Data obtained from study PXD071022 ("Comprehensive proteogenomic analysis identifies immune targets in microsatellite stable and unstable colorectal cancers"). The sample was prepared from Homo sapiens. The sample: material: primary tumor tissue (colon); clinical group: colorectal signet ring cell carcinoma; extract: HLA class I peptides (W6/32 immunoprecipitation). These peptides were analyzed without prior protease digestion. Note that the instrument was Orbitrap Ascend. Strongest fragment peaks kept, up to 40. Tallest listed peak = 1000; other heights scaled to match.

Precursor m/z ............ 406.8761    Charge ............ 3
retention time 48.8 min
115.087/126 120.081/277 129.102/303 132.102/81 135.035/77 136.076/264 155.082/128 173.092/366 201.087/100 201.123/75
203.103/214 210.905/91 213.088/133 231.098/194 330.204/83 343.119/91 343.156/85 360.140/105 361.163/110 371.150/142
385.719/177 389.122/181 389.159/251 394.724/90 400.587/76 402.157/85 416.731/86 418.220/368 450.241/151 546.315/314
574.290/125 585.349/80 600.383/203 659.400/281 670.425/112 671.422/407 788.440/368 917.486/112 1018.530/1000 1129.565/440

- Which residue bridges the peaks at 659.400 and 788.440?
  The observed gap, 129.040, agrees with the residue mass of glutamate (E), 129.043.

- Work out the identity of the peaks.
  * 173.092 = a2
* 201.087 = b2
* 203.103 = int ET-28
* 213.088 = int ET-18
* 231.098 = int ET
* 330.204 = y5(2+)
* 360.140 = int ETE
* 385.719 = y6-18(2+)
* 394.724 = y6(2+)
* 418.220 = y3
* 450.241 = y7-18(2+)
* 546.315 = y4
* 574.290 = y9(2+)
* 659.400 = y5
* 788.440 = y6
* 917.486 = y7
* 1018.530 = y8
* 1129.565 = y9-18

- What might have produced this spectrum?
  AETEELKGRW
Chance of being right: 0.99
Close rivals: none

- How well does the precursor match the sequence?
  The calculated m/z comes out at 406.8753, for an error of +2.0 ppm.

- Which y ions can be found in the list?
  y3, y4, y5, y6, y7, y8 and y9.

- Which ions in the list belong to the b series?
  b2.